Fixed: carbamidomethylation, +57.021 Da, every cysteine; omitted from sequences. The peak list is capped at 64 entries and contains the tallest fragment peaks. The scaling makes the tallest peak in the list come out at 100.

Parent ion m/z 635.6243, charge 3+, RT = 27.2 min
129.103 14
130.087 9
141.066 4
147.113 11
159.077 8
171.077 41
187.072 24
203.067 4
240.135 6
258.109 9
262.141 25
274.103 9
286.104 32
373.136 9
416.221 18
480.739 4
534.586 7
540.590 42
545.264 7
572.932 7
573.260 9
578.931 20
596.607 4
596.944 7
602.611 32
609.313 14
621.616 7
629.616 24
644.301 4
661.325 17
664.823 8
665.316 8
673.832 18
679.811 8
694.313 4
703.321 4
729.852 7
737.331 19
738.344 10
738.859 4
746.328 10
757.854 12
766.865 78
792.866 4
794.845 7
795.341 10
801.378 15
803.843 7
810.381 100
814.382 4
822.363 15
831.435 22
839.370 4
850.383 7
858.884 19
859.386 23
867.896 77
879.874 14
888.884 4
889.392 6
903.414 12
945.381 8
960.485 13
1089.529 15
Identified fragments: y1 +K 147.113 | y2 +D 262.141 | y5 +NRE 661.325 | y7 +GI 831.435 | y7²⁺ 416.221 | y8 +E 960.485 | y8²⁺ 480.739 | y9 +E 1089.529 | y9²⁺ 545.264 | y10²⁺ +K 609.313 | y11²⁺ +E 673.832 | y13²⁺ +GE 766.865 | y14²⁺ +S 810.381 | y14³⁺ 540.590 | y15²⁺ +D 867.896 | y15³⁺ 578.931 | y16²⁺ +A 903.414 | y16³⁺ 602.611 | b2 +(+42.01)-GA 171.077 | b3 +D 286.104 | b4 +S 373.136 | b9 945.381 | b15²⁺ 822.363 | b16²⁺ +D 879.874 | y1-H2O 129.103 | y1-NH3 130.087 | y5-NH3 644.301 | y11-H2O²⁺ 664.823 | y11-NH3²⁺ 665.316 | y14-H2O²⁺ 801.378 | y15-H2O²⁺ 858.884 | y15-NH3²⁺ 859.386 | a3 258.109 | precursor-H2O³⁺ 629.616 | AD-CO internal 159.077 | AD internal 187.072 | DS internal 203.067 | ADS internal 274.103
Suggested sequence: (+42.01)-GADSGEEKEEGINREDK (99%)
PTMs: acetylation on the N-terminus | Monoisotopic mass: 1903.8395 Da | Matched intensity: 82% | Bond coverage: 12 of 16 | From protein: Protein PBDC1 (PBDC1, Q9BVG4) | Protein positions: 194-210 | Precursor neutral mass: 1903.851 Da

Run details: Sample origin: Homo sapiens. The digestion used trypsin. Peptides were fragmented with HCD.